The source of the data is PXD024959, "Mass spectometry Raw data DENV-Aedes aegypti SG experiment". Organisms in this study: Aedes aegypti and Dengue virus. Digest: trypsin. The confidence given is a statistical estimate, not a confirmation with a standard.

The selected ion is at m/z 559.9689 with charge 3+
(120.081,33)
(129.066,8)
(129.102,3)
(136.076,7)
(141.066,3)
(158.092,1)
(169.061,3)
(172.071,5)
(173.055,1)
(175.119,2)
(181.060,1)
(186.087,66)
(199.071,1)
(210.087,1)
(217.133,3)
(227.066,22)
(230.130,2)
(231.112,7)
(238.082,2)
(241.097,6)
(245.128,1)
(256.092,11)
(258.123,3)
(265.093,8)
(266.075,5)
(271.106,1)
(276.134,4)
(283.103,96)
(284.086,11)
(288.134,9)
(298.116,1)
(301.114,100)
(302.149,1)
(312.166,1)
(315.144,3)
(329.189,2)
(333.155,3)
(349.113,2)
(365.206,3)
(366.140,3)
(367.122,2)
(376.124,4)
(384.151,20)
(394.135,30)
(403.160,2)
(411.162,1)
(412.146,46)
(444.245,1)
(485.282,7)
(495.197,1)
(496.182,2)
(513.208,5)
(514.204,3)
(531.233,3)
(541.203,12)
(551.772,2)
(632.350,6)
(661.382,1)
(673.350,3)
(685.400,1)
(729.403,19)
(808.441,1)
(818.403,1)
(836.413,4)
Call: SKIDTGAYLPFGVGPR
How sure: 0.90
PTMs: none | Formula: C77H120N20O22 | Error: -2.2 ppm
Peaks accounted for:
(120.081,33) <immonium F>
(129.066,8) <?>
(129.102,3) <?>
(136.076,7) <immonium Y>
(141.066,3) <?>
(158.092,1) <y1-17>
(169.061,3) <?>
(172.071,5) <?>
(173.055,1) <?>
(175.119,2) <y1>
(181.060,1) <?>
(186.087,66) <?>
(199.071,1) <?>
(210.087,1) <?>
(217.133,3) <?>
(227.066,22) <?>
(230.130,2) <?>
(231.112,7) <?>
(238.082,2) <?>
(241.097,6) <?>
(245.128,1) <?>
(256.092,11) <?>
(258.123,3) <?>
(265.093,8) <?>
(266.075,5) <?>
(271.106,1) <?>
(276.134,4) <?>
(283.103,96) <?>
(284.086,11) <?>
(288.134,9) <?>
(298.116,1) <?>
(301.114,100) <?>
(302.149,1) <?>
(312.166,1) <y3-17>
(315.144,3) <?>
(329.189,2) <y3>
(333.155,3) <?>
(349.113,2) <?>
(365.206,3) <y7^2>
(366.140,3) <?>
(367.122,2) <?>
(376.124,4) <?>
(384.151,20) <?>
(394.135,30) <?>
(403.160,2) <?>
(411.162,1) <?>
(412.146,46) <?>
(444.245,1) <b4>
(485.282,7) <y5>
(495.197,1) <?>
(496.182,2) <?>
(513.208,5) <?>
(514.204,3) <?>
(531.233,3) <?>
(541.203,12) <?>
(551.772,2) <?>
(632.350,6) <y6>
(661.382,1) <?>
(673.350,3) <b7>
(685.400,1) <?>
(729.403,19) <y7>
(808.441,1) <?>
(818.403,1) <b8-18>
(836.413,4) <b8>